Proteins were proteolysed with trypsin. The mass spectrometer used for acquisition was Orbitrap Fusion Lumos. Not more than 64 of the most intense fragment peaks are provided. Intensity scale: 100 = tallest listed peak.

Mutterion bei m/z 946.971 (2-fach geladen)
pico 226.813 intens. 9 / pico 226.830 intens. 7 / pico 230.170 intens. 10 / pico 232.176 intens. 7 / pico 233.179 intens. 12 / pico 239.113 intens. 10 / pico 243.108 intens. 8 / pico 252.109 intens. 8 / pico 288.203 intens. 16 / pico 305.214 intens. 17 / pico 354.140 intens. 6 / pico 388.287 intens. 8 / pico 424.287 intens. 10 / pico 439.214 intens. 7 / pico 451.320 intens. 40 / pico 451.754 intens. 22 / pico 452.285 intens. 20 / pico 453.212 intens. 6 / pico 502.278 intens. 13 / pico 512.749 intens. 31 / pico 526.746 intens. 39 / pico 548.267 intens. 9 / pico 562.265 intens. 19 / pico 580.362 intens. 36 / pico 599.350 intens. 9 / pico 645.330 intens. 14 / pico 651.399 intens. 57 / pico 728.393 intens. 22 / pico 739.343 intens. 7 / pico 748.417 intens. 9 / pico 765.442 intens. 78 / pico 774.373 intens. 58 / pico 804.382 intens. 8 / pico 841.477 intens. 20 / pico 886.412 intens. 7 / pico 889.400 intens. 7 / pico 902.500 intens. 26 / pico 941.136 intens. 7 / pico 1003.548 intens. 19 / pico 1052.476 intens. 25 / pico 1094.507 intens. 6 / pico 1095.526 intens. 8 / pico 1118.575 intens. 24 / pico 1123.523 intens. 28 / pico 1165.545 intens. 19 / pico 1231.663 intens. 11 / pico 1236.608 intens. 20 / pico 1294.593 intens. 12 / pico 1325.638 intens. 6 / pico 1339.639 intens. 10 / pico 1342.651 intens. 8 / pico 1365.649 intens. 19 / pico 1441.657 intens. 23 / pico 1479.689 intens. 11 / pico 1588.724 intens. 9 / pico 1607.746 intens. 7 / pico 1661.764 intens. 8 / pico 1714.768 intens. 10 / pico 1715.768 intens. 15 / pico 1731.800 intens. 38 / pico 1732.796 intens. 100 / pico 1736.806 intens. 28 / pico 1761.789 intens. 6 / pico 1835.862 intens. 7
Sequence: [TMTpro]-FFELYDENNELR
Posterior probability: 0.99
Modified residues: a TMTpro tag on the N-terminus | Molecular formula: C80[13C]7H126N18[15N]2O27 | Theoretical neutral mass: 1891.9277 Da | Intensity explained: 22% | Bonds covered: 8 of 11 | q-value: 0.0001 | Order not shown by the fragments: N8-E10, L11-R12
Fragment matches:
pico 226.813 intens. 9 = none / pico 226.830 intens. 7 = none / pico 230.170 intens. 10 = none / pico 232.176 intens. 7 = none / pico 233.179 intens. 12 = none / pico 239.113 intens. 10 = none / pico 243.108 intens. 8 = none / pico 252.109 intens. 8 = none / pico 288.203 intens. 16 = y2+ / pico 305.214 intens. 17 = whole tag / pico 354.140 intens. 6 = none / pico 388.287 intens. 8 = none / pico 424.287 intens. 10 = a1+ / pico 439.214 intens. 7 = none / pico 451.320 intens. 40 = none / pico 451.754 intens. 22 = none / pico 452.285 intens. 20 = b1+ / pico 453.212 intens. 6 = none / pico 502.278 intens. 13 = none / pico 512.749 intens. 31 = none / pico 526.746 intens. 39 = none / pico 548.267 intens. 9 = none / pico 562.265 intens. 19 = none / pico 580.362 intens. 36 = none / pico 599.350 intens. 9 = b2+ / pico 645.330 intens. 14 = y5+ / pico 651.399 intens. 57 = none / pico 728.393 intens. 22 = b3+ / pico 739.343 intens. 7 = none / pico 748.417 intens. 9 = none / pico 765.442 intens. 78 = none / pico 774.373 intens. 58 = y6+ / pico 804.382 intens. 8 = none / pico 841.477 intens. 20 = b4+ / pico 886.412 intens. 7 = none / pico 889.400 intens. 7 = y7+ / pico 902.500 intens. 26 = none / pico 941.136 intens. 7 = none / pico 1003.548 intens. 19 = none / pico 1052.476 intens. 25 = none / pico 1094.507 intens. 6 = none / pico 1095.526 intens. 8 = none / pico 1118.575 intens. 24 = none / pico 1123.523 intens. 28 = none / pico 1165.545 intens. 19 = y9+ / pico 1231.663 intens. 11 = none / pico 1236.608 intens. 20 = none / pico 1294.593 intens. 12 = y10+ / pico 1325.638 intens. 6 = none / pico 1339.639 intens. 10 = none / pico 1342.651 intens. 8 = none / pico 1365.649 intens. 19 = none / pico 1441.657 intens. 23 = y11+ / pico 1479.689 intens. 11 = none / pico 1588.724 intens. 9 = b10-NH3+ / pico 1607.746 intens. 7 = none / pico 1661.764 intens. 8 = none / pico 1714.768 intens. 10 = none / pico 1715.768 intens. 15 = none / pico 1731.800 intens. 38 = none / pico 1732.796 intens. 100 = none / pico 1736.806 intens. 28 = none / pico 1761.789 intens. 6 = none / pico 1835.862 intens. 7 = none